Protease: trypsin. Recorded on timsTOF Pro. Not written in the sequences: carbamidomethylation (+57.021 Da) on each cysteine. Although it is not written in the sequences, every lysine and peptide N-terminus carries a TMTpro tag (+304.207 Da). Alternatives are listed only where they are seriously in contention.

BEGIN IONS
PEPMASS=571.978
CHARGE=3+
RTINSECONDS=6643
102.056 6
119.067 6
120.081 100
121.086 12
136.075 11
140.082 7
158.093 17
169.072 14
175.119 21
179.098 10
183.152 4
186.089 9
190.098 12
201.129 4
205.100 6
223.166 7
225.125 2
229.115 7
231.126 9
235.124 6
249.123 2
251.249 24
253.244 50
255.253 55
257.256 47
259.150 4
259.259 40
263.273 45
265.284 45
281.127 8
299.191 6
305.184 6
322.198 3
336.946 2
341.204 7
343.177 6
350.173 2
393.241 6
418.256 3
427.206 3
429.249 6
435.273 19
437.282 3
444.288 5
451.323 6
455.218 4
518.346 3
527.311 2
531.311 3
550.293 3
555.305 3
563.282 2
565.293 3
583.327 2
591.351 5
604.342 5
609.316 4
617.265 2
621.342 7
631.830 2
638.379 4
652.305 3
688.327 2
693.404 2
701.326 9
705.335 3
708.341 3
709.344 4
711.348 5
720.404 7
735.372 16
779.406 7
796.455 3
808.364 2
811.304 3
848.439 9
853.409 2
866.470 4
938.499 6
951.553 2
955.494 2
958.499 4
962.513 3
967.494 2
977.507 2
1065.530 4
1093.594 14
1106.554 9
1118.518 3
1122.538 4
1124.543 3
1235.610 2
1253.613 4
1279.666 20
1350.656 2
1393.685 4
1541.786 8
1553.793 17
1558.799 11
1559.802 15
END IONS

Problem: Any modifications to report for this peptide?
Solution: Nope.

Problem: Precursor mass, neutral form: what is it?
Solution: 1712.912 Da. Working: subtract the proton mass 1.00728 from the m/z, then multiply by 3.

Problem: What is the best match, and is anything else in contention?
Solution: RFEELNADLFR
Conf.: 0.99

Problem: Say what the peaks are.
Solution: {"y1": 175.119, "y3": 435.273, "y4": 550.293, "y5": 621.342, "y6": 735.372, "y8": 977.507, "y9": 1106.554, "y10": 1253.613, "b4": 866.470, "b6": 1093.594, "b8": 1279.666, "y1-NH3": 158.093, "y10-H2O": 1235.610, "b2-NH3": 591.351, "b3-NH3": 720.404, "b5-NH3": 962.513, "b8-NH3²⁺": 631.830, "immonium E": 102.056, "immonium F": 120.081, "immonium F M+1": 121.086}

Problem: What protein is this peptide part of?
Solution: Heat shock cognate 71 kDa protein (HSPA8, P19378), residues 301 to 311; number of other genes with the same peptide: 5.

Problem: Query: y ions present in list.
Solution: y1, y3, y4, y5, y6, y8, y9 and y10.

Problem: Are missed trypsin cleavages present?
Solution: It contains 1, located after R1.

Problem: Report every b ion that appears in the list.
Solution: b4, b6 and b8.